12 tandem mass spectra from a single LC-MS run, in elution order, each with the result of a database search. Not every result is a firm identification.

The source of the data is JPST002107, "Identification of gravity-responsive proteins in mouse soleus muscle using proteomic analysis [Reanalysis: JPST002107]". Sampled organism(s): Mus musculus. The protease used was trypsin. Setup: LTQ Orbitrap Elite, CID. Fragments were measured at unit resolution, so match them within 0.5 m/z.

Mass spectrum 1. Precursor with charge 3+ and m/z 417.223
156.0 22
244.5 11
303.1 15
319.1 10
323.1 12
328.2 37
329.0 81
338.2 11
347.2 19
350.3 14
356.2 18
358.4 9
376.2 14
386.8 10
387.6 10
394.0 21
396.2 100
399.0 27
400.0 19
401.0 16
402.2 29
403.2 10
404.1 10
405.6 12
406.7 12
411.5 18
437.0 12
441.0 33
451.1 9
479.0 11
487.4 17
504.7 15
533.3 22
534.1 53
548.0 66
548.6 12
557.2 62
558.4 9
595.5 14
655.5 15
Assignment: (cam)-ALKGPAPAHGHH (35%); alternatively ALK(cam)GPAPAHGHH (25%)
Too few site-determining ions to place the modification firmly.
Peak assignments for the leading candidate:
156.0 22 none
244.5 11 y4(2+)
303.1 15 none
319.1 10 none
323.1 12 none
328.2 37 y6(2+)
329.0 81 none
338.2 11 none
347.2 19 none
350.3 14 y3
356.2 18 none
358.4 9 none
376.2 14 none
386.8 10 none
387.6 10 none
394.0 21 none
396.2 100 none
399.0 27 none
400.0 19 none
401.0 16 none
402.2 29 none
403.2 10 none
404.1 10 none
405.6 12 none
406.7 12 none
411.5 18 precursor-H2O(3+)
437.0 12 none
441.0 33 y9(2+)
451.1 9 b9(2+)
479.0 11 none
487.4 17 y4
504.7 15 none
533.3 22 none
534.1 53 none
548.0 66 b11(2+)
548.6 12 none
557.2 62 none
558.4 9 y5
595.5 14 b6
655.5 15 y6

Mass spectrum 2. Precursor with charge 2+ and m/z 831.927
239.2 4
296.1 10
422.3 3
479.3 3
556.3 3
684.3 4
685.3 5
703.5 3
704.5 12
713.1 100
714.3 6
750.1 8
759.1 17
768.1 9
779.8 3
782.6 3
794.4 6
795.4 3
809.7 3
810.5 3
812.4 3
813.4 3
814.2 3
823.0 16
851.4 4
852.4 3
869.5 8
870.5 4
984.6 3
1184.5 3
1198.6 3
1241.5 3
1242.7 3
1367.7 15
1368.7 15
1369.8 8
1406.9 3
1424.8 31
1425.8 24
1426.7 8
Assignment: THPETLDK(cam)FDKFK (60%); alternatively THPETLDKFDK(cam)FK (5%)
Too few site-determining ions to place the modification firmly.
Peak assignments for the leading candidate:
239.2 4 b2
296.1 10 none
422.3 3 y3
479.3 3 none
556.3 3 none
684.3 4 y5
685.3 5 b11(2+)
703.5 3 none
704.5 12 none
713.1 100 y11(2+)
714.3 6 none
750.1 8 none
759.1 17 b12(2+)
768.1 9 none
779.8 3 none
782.6 3 none
794.4 6 b7
795.4 3 b7 isotope
809.7 3 none
810.5 3 none
812.4 3 none
813.4 3 none
814.2 3 none
823.0 16 precursor-H2O(2+)
851.4 4 y6-H2O
852.4 3 none
869.5 8 y6
870.5 4 y6 isotope
984.6 3 y7
1184.5 3 none
1198.6 3 y9
1241.5 3 b10
1242.7 3 b10 isotope
1367.7 15 none
1368.7 15 none
1369.8 8 none
1406.9 3 none
1424.8 31 y11
1425.8 24 y11 isotope
1426.7 8 none

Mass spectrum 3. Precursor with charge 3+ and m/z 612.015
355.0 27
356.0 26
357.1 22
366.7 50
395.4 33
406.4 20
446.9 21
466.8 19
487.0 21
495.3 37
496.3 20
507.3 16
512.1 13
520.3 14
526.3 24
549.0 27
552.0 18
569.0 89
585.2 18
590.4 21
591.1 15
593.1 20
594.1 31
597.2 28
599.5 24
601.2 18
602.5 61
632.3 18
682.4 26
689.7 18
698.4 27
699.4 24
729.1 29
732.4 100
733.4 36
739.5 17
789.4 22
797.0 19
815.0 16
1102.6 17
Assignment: (cam)-GQDIKVPPPLPQFGRK (65%); alternatively GQD(cam)IKVPPPLPQFGRK (10%)
Too few site-determining ions to place the modification firmly.
Peak assignments for the leading candidate:
355.0 27 none
356.0 26 none
357.1 22 none
366.7 50 y6(2+)
395.4 33 none
406.4 20 none
446.9 21 b8(2+)
466.8 19 none
487.0 21 none
495.3 37 b9(2+)
496.3 20 none
507.3 16 y4
512.1 13 none
520.3 14 y9(2+)
526.3 24 none
549.0 27 none
552.0 18 b10(2+)
569.0 89 y10(2+)
585.2 18 none
590.4 21 none
591.1 15 none
593.1 20 none
594.1 31 none
597.2 28 none
599.5 24 b5
601.2 18 none
602.5 61 none
632.3 18 none
682.4 26 y12(2+)
689.7 18 none
698.4 27 b6
699.4 24 none
729.1 29 b13-H2O(2+)
732.4 100 y6
733.4 36 y6 isotope
739.5 17 none
789.4 22 none
797.0 19 none
815.0 16 none
1102.6 17 b10

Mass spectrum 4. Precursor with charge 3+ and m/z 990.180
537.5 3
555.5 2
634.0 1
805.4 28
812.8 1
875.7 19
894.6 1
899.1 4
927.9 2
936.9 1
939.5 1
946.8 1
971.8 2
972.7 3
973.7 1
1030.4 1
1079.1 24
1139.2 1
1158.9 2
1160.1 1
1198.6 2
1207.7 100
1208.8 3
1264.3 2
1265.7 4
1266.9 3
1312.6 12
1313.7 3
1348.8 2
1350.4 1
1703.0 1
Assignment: VSSAPIPC(cam)PSPSPAPSAVPSPPKN(deam)VAAEQK (60%); alternatively VSSAPIPC(cam)PSPSPAPSAVPSPPKNVAAEQ(deam)K (20%)
Too few site-determining ions to place the modification firmly.
Protein's organism: Mus musculus
Peak assignments for the leading candidate:
537.5 3 b6-H2O
555.5 2 b6
634.0 1 none
805.4 28 y24(3+)
812.8 1 none
875.7 19 y26(3+)
894.6 1 none
899.1 4 none
927.9 2 none
936.9 1 none
939.5 1 none
946.8 1 none
971.8 2 none
972.7 3 none
973.7 1 none
1030.4 1 none
1079.1 24 y22(2+)
1139.2 1 none
1158.9 2 none
1160.1 1 none
1198.6 2 none
1207.7 100 y24(2+)
1208.8 3 none
1264.3 2 y25(2+)
1265.7 4 none
1266.9 3 none
1312.6 12 y26(2+)
1313.7 3 none
1348.8 2 none
1350.4 1 none
1703.0 1 b18

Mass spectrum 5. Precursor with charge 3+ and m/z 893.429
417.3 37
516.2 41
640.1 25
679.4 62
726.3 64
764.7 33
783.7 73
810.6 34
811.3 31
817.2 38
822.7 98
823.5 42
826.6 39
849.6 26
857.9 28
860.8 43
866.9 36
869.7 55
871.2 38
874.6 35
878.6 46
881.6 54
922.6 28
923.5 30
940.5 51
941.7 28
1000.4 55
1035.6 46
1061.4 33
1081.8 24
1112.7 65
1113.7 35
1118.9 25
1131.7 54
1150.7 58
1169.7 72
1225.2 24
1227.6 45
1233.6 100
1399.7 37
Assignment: IVKTDEHVIDQ(deam)GDDGDNFYVIER (75%)
Peak assignments:
417.3 37 y3
516.2 41 y4
640.1 25 b11(2+)
679.4 62 y5
726.3 64 b13(2+)
764.7 33 y13(2+)
783.7 73 none
810.6 34 none
811.3 31 none
817.2 38 none
822.7 98 y14(2+)
823.5 42 none
826.6 39 y6
849.6 26 none
857.9 28 none
860.8 43 none
866.9 36 none
869.7 55 none
871.2 38 none
874.6 35 none
878.6 46 none
881.6 54 none
922.6 28 b8
923.5 30 y7-NH3
940.5 51 y7
941.7 28 y7 isotope
1000.4 55 b18(2+)
1035.6 46 b9
1061.4 33 y18(2+)
1081.8 24 b19(2+)
1112.7 65 y9
1113.7 35 y9 isotope
1118.9 25 y19(2+)
1131.7 54 b20(2+)
1150.7 58 b10
1169.7 72 y20(2+)
1225.2 24 none
1227.6 45 y10
1233.6 100 y21(2+)
1399.7 37 y12

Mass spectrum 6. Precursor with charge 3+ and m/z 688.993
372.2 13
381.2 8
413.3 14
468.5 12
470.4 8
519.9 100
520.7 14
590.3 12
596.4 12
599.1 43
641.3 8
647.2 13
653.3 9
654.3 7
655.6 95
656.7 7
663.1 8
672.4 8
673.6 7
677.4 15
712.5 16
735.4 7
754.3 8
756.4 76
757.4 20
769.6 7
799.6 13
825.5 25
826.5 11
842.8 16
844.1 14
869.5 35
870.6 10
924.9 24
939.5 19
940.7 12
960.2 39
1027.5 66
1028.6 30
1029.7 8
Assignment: no reliable match

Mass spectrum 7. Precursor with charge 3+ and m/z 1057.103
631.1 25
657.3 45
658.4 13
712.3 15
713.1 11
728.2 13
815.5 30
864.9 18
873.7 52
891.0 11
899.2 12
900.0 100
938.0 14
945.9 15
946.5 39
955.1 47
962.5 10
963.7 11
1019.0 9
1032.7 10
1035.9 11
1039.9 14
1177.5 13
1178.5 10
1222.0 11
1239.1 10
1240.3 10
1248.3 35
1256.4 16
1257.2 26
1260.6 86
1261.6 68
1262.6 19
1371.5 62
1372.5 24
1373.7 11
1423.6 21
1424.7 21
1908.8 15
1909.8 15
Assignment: DGPMC(cam)MHDNQGGAPNYYPNSFSAPEQQR selected as M+1 (55%); alternatively DGPMC(cam)MHDNQGGAPN(deam)YYPNSFSAPEQQR (20%); alternatively DGPMC(cam)MHDNQGGAPNYYPN(deam)SFSAPEQQR (10%)
Peak assignments for the leading candidate:
631.1 25 y11(2+)
657.3 45 y5
658.4 13 y5 isotope
712.3 15 y12(2+)
713.1 11 none
728.2 13 y6
815.5 30 y7
864.9 18 none
873.7 52 b16(2+)
891.0 11 none
899.2 12 none
900.0 100 none
938.0 14 none
945.9 15 b17-H2O(2+)
946.5 39 none
955.1 47 b17(2+)
962.5 10 y8
963.7 11 y17(2+)
1019.0 9 none
1032.7 10 none
1035.9 11 none
1039.9 14 none
1177.5 13 b21(2+)
1178.5 10 none
1222.0 11 none
1239.1 10 y22(2+)
1240.3 10 none
1248.3 35 none
1256.4 16 b23(2+)
1257.2 26 none
1260.6 86 y11
1261.6 68 y11 isotope
1262.6 19 none
1371.5 62 b13
1372.5 24 b13 isotope
1373.7 11 none
1423.6 21 y12
1424.7 21 b26-H2O(2+)
1908.8 15 b17
1909.8 15 b17 isotope

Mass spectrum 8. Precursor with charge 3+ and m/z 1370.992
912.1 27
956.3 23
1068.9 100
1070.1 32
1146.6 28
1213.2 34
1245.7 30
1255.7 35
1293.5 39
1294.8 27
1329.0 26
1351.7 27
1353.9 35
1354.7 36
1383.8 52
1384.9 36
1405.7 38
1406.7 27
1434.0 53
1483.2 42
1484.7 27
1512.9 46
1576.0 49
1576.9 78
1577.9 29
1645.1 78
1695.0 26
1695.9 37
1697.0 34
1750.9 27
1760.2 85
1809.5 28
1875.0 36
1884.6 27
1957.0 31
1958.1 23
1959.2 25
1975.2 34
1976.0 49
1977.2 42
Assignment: unidentified

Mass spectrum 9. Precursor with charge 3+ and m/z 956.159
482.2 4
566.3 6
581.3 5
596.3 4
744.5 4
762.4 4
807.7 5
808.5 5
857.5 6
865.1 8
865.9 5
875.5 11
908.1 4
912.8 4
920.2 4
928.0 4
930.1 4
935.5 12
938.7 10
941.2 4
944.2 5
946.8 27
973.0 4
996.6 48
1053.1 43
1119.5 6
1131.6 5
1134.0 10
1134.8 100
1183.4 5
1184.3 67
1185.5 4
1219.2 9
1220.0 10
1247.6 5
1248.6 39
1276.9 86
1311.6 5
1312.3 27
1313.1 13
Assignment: not identified

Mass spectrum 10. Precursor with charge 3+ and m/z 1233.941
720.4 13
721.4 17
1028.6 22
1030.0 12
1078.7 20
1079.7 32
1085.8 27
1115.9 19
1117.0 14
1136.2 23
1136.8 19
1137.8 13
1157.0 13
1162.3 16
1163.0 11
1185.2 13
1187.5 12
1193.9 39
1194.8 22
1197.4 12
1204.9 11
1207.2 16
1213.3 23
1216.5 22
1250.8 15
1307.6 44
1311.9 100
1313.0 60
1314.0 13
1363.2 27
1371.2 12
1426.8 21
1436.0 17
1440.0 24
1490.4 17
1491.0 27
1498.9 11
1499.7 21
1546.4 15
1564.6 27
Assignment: no reliable match

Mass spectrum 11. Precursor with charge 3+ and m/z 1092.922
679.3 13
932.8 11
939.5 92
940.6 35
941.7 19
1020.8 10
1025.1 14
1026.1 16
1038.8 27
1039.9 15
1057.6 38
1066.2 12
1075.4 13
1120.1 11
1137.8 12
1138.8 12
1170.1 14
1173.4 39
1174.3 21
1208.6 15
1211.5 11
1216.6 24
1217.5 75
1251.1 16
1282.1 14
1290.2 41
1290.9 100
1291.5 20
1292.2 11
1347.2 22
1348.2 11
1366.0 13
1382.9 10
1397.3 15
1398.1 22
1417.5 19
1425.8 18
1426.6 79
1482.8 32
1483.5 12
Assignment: ALQLGTLFSPAEALKVGVVDEVVPEDQVHSK selected as M+1 (70%)
Peak assignments:
679.3 13 b7-H2O
932.8 11 y17(2+)
939.5 92 y8
940.6 35 y8 isotope
941.7 19 none
1020.8 10 none
1025.1 14 none
1026.1 16 none
1038.8 27 none
1039.9 15 none
1057.6 38 none
1066.2 12 none
1075.4 13 none
1120.1 11 none
1137.8 12 y10
1138.8 12 none
1170.1 14 none
1173.4 39 y22(2+)
1174.3 21 none
1208.6 15 none
1211.5 11 none
1216.6 24 y23(2+)
1217.5 75 b24(2+)
1251.1 16 none
1282.1 14 none
1290.2 41 y24(2+)
1290.9 100 none
1291.5 20 none
1292.2 11 none
1347.2 22 y25(2+)
1348.2 11 none
1366.0 13 none
1382.9 10 none
1397.3 15 y26(2+)
1398.1 22 none
1417.5 19 none
1425.8 18 y27(2+)
1426.6 79 none
1482.8 32 none
1483.5 12 none

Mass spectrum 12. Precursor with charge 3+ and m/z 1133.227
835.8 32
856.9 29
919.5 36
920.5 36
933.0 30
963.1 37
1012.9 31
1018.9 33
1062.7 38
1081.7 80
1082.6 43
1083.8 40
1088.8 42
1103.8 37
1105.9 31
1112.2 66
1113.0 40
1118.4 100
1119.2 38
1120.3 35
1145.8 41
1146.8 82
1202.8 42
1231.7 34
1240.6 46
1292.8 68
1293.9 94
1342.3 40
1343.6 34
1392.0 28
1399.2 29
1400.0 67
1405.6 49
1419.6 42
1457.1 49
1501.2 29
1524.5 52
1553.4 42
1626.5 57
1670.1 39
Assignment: SEEALALPRDFLLGAYQTEFPEGPTEQLM(ox)K selected as M+1 (20%); alternatively SEEALALPRDFLLGAYQ(deam)TEFPEGPTEQLM(ox)K (5%)
Peak assignments for the leading candidate:
835.8 32 none
856.9 29 y22-H2O(3+)
919.5 36 y8
920.5 36 none
933.0 30 none
963.1 37 none
1012.9 31 none
1018.9 33 none
1062.7 38 none
1081.7 80 none
1082.6 43 none
1083.8 40 none
1088.8 42 none
1103.8 37 none
1105.9 31 none
1112.2 66 none
1113.0 40 none
1118.4 100 none
1119.2 38 none
1120.3 35 none
1145.8 41 y10
1146.8 82 none
1202.8 42 none
1231.7 34 none
1240.6 46 none
1292.8 68 y11
1293.9 94 y22(2+)
1342.3 40 y23(2+)
1343.6 34 none
1392.0 28 none
1399.2 29 none
1400.0 67 none
1405.6 49 none
1419.6 42 none
1457.1 49 none
1501.2 29 none
1524.5 52 none
1553.4 42 none
1626.5 57 none
1670.1 39 none